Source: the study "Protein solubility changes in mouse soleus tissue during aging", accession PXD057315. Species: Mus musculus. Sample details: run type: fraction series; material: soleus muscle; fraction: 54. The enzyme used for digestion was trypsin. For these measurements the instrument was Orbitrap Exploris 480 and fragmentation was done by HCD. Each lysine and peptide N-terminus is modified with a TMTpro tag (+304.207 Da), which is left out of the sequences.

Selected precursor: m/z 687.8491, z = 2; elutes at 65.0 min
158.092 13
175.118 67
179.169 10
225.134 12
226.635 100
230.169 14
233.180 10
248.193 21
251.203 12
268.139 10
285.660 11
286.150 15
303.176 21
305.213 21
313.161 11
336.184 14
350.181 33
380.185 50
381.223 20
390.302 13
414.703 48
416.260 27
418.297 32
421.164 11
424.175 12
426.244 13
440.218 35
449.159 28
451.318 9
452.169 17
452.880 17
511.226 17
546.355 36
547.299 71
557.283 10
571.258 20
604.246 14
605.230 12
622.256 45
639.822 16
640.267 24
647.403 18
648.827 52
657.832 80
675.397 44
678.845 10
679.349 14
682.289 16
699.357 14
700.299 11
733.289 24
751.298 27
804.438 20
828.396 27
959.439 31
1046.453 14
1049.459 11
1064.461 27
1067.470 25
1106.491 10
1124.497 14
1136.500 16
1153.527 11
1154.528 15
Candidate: LQEEGHSDR - 0.98
Modifications: only the fixed ones
Monoisotopic mass: 1373.6860 Da
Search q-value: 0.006
Species: Mus musculus
Measured neutral mass: 1373.684 Da
Order not fixed by the main ion series: G5-D8
Fragment annotation: y1 175.118, y5 571.258, y6 700.299, b1 418.297, b2 546.355, b3 675.397, b4 804.438, y1-NH3 158.092, y6-H2O 682.289, a1 390.302, a3 647.403, parent-H2O^2 678.845, tag ion 305.213, parent-H2O^2+i 679.349